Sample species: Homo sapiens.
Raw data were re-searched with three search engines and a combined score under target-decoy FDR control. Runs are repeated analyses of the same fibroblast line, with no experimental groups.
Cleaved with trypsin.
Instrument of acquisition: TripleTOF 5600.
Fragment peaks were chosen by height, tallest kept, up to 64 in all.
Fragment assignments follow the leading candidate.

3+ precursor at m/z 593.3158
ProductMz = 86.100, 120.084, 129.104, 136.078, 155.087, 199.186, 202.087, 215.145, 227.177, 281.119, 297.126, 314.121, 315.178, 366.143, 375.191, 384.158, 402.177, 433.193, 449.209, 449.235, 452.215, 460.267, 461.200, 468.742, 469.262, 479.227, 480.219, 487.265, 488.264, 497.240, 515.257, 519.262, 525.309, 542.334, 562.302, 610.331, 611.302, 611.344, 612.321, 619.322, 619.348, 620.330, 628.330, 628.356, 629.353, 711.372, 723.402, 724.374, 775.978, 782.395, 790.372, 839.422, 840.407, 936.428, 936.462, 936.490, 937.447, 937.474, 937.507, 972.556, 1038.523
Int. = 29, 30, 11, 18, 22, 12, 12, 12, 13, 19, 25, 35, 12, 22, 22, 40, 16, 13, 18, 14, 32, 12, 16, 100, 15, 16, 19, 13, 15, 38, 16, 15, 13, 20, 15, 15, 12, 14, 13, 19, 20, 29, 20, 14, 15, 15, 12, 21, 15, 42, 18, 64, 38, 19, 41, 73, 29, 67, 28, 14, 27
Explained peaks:
129.10 → y1-H2O
136.08 → imm. Y
384.16 → b4-H2O
449.21 → y4
468.74 → y9++
497.24 → b5-H2O
519.26 → y10++
562.30 → y5
610.33 → b6-H2O
611.30 → b6-NH3
619.32 → y6
628.33 → b6
723.40 → b7-H2O
724.37 → b7-NH3
782.40 → y7
839.42 → y8
936.46 → y9
Candidate: EANSIIITPGYGLC[Carbamidomethyl]AAK (99%)
Calculated monoisotopic mass: 1776.9080 Da; Error: +9.9 ppm; Share of listed intensity explained: 35%; Backbone bonds with an ion: 8 of 16; Protein: NAD(P) transhydrogenase, mitochondrial (NNT, Q13423); Location: 923-939; Taxon: Homo sapiens